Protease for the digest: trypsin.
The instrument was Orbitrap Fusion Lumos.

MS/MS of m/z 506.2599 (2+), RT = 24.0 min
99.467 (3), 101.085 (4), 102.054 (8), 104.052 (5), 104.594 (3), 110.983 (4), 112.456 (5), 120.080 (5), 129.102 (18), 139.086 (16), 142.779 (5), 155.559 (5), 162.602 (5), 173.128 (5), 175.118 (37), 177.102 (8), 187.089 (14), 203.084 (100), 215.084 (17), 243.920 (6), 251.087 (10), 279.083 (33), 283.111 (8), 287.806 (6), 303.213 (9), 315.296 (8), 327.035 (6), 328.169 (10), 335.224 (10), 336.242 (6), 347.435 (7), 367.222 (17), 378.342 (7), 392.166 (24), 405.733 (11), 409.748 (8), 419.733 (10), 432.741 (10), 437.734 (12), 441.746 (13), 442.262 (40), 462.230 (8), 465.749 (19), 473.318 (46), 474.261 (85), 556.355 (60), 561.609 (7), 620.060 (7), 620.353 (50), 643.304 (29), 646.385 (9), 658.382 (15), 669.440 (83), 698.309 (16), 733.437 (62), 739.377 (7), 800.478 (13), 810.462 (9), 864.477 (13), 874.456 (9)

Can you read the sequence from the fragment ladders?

Precursor record: m/z 506.2599 | charge 2+ | neutral mass 1010.505 Da.

y series (read from the C-terminus; start 19.018, water plus a proton):
y1 175.118: +156.100 = R
y2 303.213: +128.095 = K
y4 473.318: +170.105 = a gap, perhaps A + V, or G + L/I
y5 620.353: +147.035 = M(+15.99)
y6 733.437: +113.084 = L/I
y7 864.477: +131.040 = M
Intact peptide (MH+) less the final y ion: 147.04 = M(+15.99)

b ladder as read from the N-terminus, with a proton (1.007) as the base:
b2 279.083: +278.076 = a gap, perhaps D + Y, or M + M(+15.99)
b3 392.166: +113.083 = L/I

Result: M[+15.9949]MLM[+15.9949]{170.105}KR, incomplete where a mass is shown. I and L are not distinguished.

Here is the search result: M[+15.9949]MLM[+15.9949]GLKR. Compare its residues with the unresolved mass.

170.105 Da is GL, whose residues add up to 170.106.
Peptide mass: 1010.508 Da (calculated).

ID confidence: near certain, 99%
Annotated peaks: 175.118: y1, 303.213: y2, 473.318: y4, 620.353: y5, 733.437: y6, 367.222: y6++, 864.477: y7, 432.741: y7++, 279.083: b2, 392.166: b3, 556.355: y5-CH4SO, 669.440: y6-CH4SO, 335.224: y6-CH4SO++, 800.478: y7-CH4SO, 215.084: b2-CH4SO, 328.169: b3-CH4SO, 251.087: a2, 474.261: p-CH4SO++, 104.052: Imm-M